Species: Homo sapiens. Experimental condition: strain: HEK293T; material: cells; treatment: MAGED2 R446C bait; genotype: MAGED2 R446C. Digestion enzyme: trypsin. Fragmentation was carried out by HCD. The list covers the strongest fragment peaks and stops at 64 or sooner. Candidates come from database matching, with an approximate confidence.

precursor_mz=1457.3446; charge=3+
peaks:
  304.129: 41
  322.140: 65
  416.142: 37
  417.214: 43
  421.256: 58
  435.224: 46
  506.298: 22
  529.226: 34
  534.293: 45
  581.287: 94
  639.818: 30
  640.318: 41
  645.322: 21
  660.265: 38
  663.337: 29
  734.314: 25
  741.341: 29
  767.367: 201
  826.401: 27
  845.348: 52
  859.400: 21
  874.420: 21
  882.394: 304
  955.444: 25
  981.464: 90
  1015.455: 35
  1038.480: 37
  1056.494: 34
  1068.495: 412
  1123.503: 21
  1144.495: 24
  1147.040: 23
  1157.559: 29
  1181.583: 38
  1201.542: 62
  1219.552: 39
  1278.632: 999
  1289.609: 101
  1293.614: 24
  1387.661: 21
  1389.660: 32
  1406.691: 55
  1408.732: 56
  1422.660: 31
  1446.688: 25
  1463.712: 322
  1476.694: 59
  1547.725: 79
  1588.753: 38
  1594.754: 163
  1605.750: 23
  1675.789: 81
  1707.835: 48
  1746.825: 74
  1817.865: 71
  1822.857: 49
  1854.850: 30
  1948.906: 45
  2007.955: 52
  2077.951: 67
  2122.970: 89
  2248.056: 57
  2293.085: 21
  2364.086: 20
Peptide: GYTLVEYETYKEAQAAMEGLN[Deamidated]GQDLMGQPISVDWC[Carbamidomethyl]FVR [strong, 95%]
Modifications: deamidation on N21 and carbamidomethylation on C35
Theoretical neutral mass: 4369.0017 Da
Bond coverage: 30 of 37
From protein: RNA-binding protein 8A (RBM8A, Q9Y5S9)
Protein positions: 115-152
Protein's organism: Homo sapiens
Precursor neutral mass: 4369.012 Da
Order not shown by the fragments: G1-T3, K11-E12, G19-L20, G22-Q23, F36-R38
Fragment ions:
b(3)-H2O	304.129
b(3)	322.140
internal N[Deamidated]GQD	416.142
b(4)-H2O	417.214
y(3)	421.256
b(4)	435.224
a(5)	506.298
b(5)	534.293
y(4)	581.287
y(10)++	639.818
y(10)++ isotope	640.318
b(6)-H2O	645.322
b(6)	663.337
y(5)	767.367
b(7)	826.401
y(6)	882.394
b(8)	955.444
y(7)	981.464
b(9)-H2O	1038.480
b(9)	1056.494
y(8)	1068.495
y(20)++	1147.040
y(9)	1181.583
b(10)-H2O	1201.542
b(10)	1219.552
y(10)	1278.632
y(11)-NH3	1389.660
y(11)	1406.691
y(12)-NH3	1446.688
y(12)	1463.712
b(12)	1476.694
b(13)	1547.725
y(13)	1594.754
b(14)	1675.789
y(14)	1707.835
b(15)	1746.825
b(16)	1817.865
y(15)	1822.857
b(17)	1948.906
y(17)	2007.955
b(18)	2077.951
y(18)	2122.970
b(20)	2248.056
y(20)	2293.085